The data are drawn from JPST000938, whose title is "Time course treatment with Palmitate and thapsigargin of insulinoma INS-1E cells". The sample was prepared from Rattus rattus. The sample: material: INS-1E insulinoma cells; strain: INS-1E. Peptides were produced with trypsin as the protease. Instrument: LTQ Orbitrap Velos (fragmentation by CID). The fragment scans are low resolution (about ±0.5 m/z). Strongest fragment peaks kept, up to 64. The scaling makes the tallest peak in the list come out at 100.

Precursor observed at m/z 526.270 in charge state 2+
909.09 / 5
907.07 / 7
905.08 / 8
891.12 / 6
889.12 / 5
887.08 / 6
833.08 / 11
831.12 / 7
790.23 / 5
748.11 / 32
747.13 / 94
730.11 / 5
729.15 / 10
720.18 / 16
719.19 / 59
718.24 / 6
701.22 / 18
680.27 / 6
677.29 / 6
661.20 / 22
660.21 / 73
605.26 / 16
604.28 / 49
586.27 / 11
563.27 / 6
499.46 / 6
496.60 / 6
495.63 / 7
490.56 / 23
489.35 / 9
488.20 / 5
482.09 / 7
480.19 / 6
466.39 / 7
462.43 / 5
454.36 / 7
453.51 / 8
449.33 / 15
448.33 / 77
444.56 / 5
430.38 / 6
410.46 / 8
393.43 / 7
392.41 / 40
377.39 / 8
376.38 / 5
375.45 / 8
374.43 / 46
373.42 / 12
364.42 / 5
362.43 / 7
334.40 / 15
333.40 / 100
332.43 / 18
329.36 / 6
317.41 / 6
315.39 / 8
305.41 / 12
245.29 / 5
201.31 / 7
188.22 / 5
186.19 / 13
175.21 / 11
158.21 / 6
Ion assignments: 175.21 (y1 +R), 333.40 (y3 +AS), 448.33 (y4 +D), 563.27 (y5 +D), 660.21 (y6 +P), 392.41 (b1 +(+304.21)-S), 489.35 (b2 +P), 604.28 (b3 +D), 719.19 (b4 +D), 158.21 (y1-NH3), 245.29 (y2-NH3), 430.38 (y4-H2O), 586.27 (b3-H2O), 364.42 (a1), 393.43 (b1 13C), 449.33 (y4 13C), 605.26 (b3 13C), 661.20 (y6 13C), 720.18 (b4 13C)
Top candidate: (+304.21)-SPDDASR - confident
Molecular formula: C35[13C]7H70N13[15N]O17 | Share of listed intensity explained: 51% | Bonds covered: 5 of 6 | Order taken from the database: A5-S6